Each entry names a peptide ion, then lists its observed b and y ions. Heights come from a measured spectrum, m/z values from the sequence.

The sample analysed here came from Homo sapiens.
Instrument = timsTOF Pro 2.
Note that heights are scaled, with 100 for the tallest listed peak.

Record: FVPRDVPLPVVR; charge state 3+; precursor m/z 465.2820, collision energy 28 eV
274.187=46.31 (y2), 470.309=100.00 (y4), 525.825=42.11 (y9^2+)
574.351=51.56 (y10^2+), 583.393=52.64 (y5), 615.325=48.41 (b5)
623.885=46.31 (y11^2+), 680.445=45.26 (y6), 714.393=54.74 (b6)
924.530=13.68 (b8)

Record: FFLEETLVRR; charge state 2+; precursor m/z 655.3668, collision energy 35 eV
295.144=96.53 (b2), 430.288=18.97 (y3), 537.271=22.41 (b4)
543.373=100.00 (y4), 644.420=72.41 (y5), 666.313=72.41 (b5)
773.463=74.12 (y6), 902.505=18.97 (y7), 979.513=43.12 (b8)
1015.589=37.94 (y8), 1135.615=65.53 (b9)

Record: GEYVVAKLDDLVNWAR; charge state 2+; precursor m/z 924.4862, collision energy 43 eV
350.135=100.00 (b3), 432.235=66.65 (y3), 449.203=55.96 (b4)
546.278=11.90 (y4), 548.271=52.39 (b5), 619.309=38.09 (b6)
645.347=53.56 (y5), 747.404=27.39 (b7), 758.431=13.10 (y6)
860.488=26.20 (b8), 873.458=39.28 (y7), 975.515=26.20 (b9)
988.485=33.33 (y8), 1090.542=14.28 (b10), 1101.569=60.69 (y9)
1229.664=44.04 (y10), 1300.701=28.56 (y11), 1302.694=13.10 (b12)
1399.769=28.56 (y12), 1673.853=14.28 (b15)

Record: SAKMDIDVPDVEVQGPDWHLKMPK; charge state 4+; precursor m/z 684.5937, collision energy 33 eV
375.206=42.04 (y3), 470.265=71.00 (y7^2+), 533.239=73.93 (b5)
576.305=65.23 (y9^2+), 604.816=31.88 (y10^2+), 616.385=43.48 (y5)
650.808=36.23 (b12^2+), 668.845=15.94 (y11^2+), 718.379=17.40 (y12^2+)
761.350=33.33 (b7), 782.901=100.00 (y13^2+), 832.435=15.94 (y14^2+)
860.418=46.39 (b8), 938.475=40.58 (y16^2+), 1208.625=60.89 (y10)

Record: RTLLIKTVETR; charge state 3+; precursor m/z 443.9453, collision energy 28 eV
258.156=1.83 (b2), 276.167=21.69 (y2), 303.166=8.06 (y5^2+)
367.214=5.57 (y6^2+), 371.240=39.89 (b3), 405.209=30.83 (y3)
413.779=9.31 (b7^2+), 484.324=100.00 (b4), 504.278=40.99 (y4)
527.835=3.57 (b9^2+), 587.364=2.83 (y10^2+), 597.408=28.52 (b5)
605.325=84.23 (y5), 725.503=14.55 (b6), 733.420=30.52 (y6)
826.551=2.99 (b7), 846.504=4.74 (y7), 959.588=0.83 (y8)
1072.672=6.23 (y9)

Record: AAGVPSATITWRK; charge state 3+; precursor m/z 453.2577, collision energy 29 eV
303.214=70.02 (y2), 402.740=64.99 (y6^2+), 481.775=48.75 (y8^2+)
489.293=87.50 (y3), 530.301=48.75 (y9^2+), 590.341=42.50 (y4)
703.425=17.50 (y5), 804.473=32.50 (y6), 875.510=25.00 (y7)
962.542=100.00 (y8), 1059.595=64.99 (y9)

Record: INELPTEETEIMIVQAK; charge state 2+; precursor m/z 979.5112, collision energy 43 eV
228.134=28.64 (b2), 346.208=12.27 (y3), 357.177=100.00 (b3)
445.277=24.10 (y4), 470.261=35.91 (b4), 558.361=31.81 (y5)
689.401=26.37 (y6), 797.404=11.82 (b7), 802.486=16.37 (y7)
926.447=4.54 (b8), 1027.494=10.46 (b9), 1032.576=11.36 (y9)
1161.618=10.91 (y10), 1269.621=10.91 (b11), 1290.661=11.36 (y11)
1391.709=10.46 (y12), 1400.661=10.91 (b12), 1488.761=22.73 (y13)
1513.745=5.45 (b13), 1601.845=10.46 (y14)

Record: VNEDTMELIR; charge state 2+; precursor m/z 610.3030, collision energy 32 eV
530.330=48.78 (y4), 661.370=26.83 (y5), 690.276=12.19 (b6)
762.418=100.00 (y6), 877.445=80.47 (y7), 1006.487=14.64 (y8)
1045.487=25.61 (b9), 1120.530=76.81 (y9)

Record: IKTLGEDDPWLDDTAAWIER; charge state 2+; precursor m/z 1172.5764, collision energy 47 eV
343.234=53.61 (b3), 417.246=100.00 (y3), 456.318=43.48 (b4)
757.409=36.23 (b7), 846.447=40.58 (y7), 872.436=37.67 (b8)
961.474=30.44 (y8), 1189.585=56.54 (y10), 1375.664=85.50 (y11)
1383.679=14.49 (b12), 1472.717=18.84 (y12), 1587.744=28.98 (y13)
1599.754=31.88 (b14)

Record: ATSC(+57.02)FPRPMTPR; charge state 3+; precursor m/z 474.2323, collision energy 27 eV
427.737=77.34 (y7^2+), 501.271=81.35 (y8^2+), 504.260=26.66 (y4)
581.286=16.00 (y9^2+), 601.313=49.34 (y5), 624.802=89.36 (y10^2+)
675.326=100.00 (y11^2+), 854.466=38.67 (y7)